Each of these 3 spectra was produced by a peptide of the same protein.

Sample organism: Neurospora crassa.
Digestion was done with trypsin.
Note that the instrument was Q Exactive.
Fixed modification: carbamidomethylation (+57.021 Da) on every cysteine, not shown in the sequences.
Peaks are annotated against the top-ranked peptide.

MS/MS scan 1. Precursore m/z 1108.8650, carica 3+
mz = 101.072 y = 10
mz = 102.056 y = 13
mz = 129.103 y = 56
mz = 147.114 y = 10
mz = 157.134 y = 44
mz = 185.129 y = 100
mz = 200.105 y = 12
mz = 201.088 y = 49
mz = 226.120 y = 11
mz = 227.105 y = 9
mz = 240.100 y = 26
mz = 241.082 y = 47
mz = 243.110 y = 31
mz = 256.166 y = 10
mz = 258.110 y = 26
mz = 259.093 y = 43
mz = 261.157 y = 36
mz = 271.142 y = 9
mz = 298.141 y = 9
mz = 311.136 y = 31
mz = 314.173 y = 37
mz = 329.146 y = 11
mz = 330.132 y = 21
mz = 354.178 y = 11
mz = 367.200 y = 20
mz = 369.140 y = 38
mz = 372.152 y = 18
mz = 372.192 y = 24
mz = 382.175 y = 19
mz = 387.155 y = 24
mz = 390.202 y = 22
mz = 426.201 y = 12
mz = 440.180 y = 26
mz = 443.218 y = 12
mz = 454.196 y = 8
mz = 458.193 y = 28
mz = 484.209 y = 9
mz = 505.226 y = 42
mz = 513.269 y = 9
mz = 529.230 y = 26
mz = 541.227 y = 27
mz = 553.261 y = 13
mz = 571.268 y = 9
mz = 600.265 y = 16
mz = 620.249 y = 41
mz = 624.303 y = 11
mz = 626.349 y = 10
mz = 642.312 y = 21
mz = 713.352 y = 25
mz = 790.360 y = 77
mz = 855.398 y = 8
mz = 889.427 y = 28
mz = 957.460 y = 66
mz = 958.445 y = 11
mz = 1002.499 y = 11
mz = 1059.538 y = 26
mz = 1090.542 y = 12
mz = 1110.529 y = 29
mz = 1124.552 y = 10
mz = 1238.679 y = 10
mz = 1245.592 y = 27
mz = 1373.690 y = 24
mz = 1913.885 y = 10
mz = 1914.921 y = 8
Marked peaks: y1 = 147.114, y2 = 261.157, y3 = 390.202, y4 = 505.226, y5 = 620.249, y7 = 790.360, y8 = 889.427, y9 = 1002.499, y10 = 1059.538, y12 = 1245.592, y13 = 1373.690, y18 = 1913.885, y18²⁺ = 957.460, b2 = 185.129, b3 = 314.173, b4 = 443.218, b5 = 571.268, b6 = 642.312, b7 = 713.352, y1-H2O = 129.103, y3-H2O = 372.192, b5-H2O = 553.261, b6-H2O = 624.303, a2 = 157.134, int(QA) = 200.105, int(AE) = 201.088, int(PE) = 227.105, int(EQ-H2O) = 240.100, int(EE-H2O) = 241.082, int(NQ) = 243.110, int(AAL) = 256.166, int(EQ) = 258.110, int(EE) = 259.093, int(QAA) = 271.142, int(PEA) = 298.141, int(EQA-H2O) = 311.136, int(EQA) = 329.146, int(AEE) = 330.132, int(EEQ-H2O) = 369.140, int(NQE) = 372.152, int(EEQ) = 387.155, int(PEAQ) = 426.201, int(AEEQ) = 458.193, int(PEAQD) = 541.227, immonium Q = 101.072, immonium E = 102.056
Candidate: LAEEQAALNQEVDPEAQDKGEGLVGIDDENK
Certainty: 0.99
Not ruled out: none

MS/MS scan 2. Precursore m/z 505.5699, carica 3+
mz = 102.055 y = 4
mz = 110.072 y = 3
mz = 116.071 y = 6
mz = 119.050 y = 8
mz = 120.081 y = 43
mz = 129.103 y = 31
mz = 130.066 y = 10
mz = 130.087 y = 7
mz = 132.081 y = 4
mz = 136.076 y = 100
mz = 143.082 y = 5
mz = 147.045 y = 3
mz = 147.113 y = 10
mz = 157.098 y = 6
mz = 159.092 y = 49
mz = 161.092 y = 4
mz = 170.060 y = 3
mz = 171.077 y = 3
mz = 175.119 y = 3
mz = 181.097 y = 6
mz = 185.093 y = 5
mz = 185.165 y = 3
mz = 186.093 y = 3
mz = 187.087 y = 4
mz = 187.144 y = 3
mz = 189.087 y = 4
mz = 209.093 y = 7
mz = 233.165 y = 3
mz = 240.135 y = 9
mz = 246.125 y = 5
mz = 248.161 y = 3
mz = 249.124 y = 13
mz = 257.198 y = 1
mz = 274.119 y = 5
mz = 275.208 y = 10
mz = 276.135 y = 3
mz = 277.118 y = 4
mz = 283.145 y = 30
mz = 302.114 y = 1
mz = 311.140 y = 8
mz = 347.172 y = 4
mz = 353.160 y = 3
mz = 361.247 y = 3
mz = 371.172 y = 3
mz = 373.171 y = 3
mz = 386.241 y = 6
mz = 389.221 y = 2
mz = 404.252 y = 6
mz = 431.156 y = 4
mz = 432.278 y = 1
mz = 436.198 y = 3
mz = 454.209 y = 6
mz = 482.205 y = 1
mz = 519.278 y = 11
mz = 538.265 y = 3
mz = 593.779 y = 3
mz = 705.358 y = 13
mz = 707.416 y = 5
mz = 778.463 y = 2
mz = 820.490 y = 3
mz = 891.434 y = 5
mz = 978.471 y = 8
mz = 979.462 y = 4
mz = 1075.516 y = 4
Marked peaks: y1 = 147.113, y2 = 275.208, y3 = 404.252, y4 = 519.278, y5 = 705.358, y6 = 891.434, y7 = 978.471, y8 = 1075.516, y8²⁺ = 538.265, b2 = 311.140, y1-H2O = 129.103, y1-NH3 = 130.087, y2-H2O = 257.198, y3-H2O = 386.241, y9-H2O²⁺ = 593.779, a2 = 283.145, int(PS-CO) = 157.098, int(PS) = 185.093, int(SW-CO) = 246.125, int(FE-CO) = 249.124, int(SW) = 274.119, int(FE) = 277.118, int(WD) = 302.114, int(PSW-H2O) = 353.160, int(PSW) = 371.172, int(DEK) = 373.171, int(WDE) = 431.156, immonium E = 102.055, immonium F = 120.081, immonium Y = 136.076, immonium W = 159.092
Candidate: YFEPSWWDEKK
Certainty: 0.99
Not ruled out: none

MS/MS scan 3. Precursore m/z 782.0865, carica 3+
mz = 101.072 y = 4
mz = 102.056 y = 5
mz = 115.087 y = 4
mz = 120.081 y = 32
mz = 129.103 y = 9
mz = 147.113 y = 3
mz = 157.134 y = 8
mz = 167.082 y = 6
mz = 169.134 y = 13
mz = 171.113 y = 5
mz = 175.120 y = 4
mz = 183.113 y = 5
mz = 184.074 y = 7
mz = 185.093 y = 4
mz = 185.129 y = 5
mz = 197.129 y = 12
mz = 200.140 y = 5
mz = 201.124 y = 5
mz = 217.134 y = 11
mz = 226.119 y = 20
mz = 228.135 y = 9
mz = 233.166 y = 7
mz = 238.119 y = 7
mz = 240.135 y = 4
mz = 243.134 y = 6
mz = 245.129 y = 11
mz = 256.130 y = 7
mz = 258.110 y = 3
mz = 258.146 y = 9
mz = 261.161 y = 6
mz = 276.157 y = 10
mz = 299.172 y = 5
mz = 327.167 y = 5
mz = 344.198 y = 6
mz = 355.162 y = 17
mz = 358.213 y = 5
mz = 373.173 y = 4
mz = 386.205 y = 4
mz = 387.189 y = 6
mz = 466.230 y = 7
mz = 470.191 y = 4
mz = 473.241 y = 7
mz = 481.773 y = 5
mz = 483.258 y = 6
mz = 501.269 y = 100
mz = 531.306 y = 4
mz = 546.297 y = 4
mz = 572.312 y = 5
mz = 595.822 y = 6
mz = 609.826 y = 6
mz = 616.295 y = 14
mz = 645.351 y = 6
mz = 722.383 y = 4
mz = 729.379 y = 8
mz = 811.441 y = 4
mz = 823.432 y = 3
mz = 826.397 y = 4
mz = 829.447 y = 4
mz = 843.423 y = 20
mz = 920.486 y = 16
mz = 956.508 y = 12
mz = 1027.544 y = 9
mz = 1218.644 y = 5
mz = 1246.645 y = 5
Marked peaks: y1 = 147.113, y2 = 276.157, y4 = 501.269, y5 = 616.295, y6 = 729.379, y7 = 843.423, y8 = 956.508, y9 = 1027.544, b2 = 197.129, b3 = 344.198, b5 = 572.312, b7 = 829.447, b10 = 1218.644, b10²⁺ = 609.826, y1-H2O = 129.103, y2-H2O = 258.146, y3-H2O = 386.205, y3-NH3 = 387.189, y4-H2O = 483.258, y7-NH3 = 826.397, b7-H2O = 811.441, a2 = 169.134, int(AL-CO) = 157.134, int(VA) = 171.113, int(AL) = 185.129, int(LN-CO) = 200.140, int(PF-CO) = 217.134, int(PQ) = 226.119, int(LN) = 228.135, int(FL-CO) = 233.166, int(LE) = 243.134, int(PF) = 245.129, int(QE) = 258.110, int(FL) = 261.161, int(ALN) = 299.172, int(PQE) = 355.162, int(PFL) = 358.213, int(DKE) = 373.173, int(DPQE) = 470.191, int(PFLD) = 473.241, immonium Q = 101.072, immonium E = 102.056, immonium F = 120.081
Candidate: VPFLDKEFLEVALNIDPQEK
Certainty: 0.99
Not ruled out: none

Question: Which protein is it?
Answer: asparagine synthase (glutamine-hydrolyzing) (NCU04303, Q1K728).

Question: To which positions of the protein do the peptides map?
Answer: YFEPSWWDEKK (192-202), LAEEQAALNQEVDPEAQDKGEGLVGIDDENK (258-288), VPFLDKEFLEVALNIDPQEK (432-451).

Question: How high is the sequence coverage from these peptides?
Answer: 11%, that is 62 of 581 residues.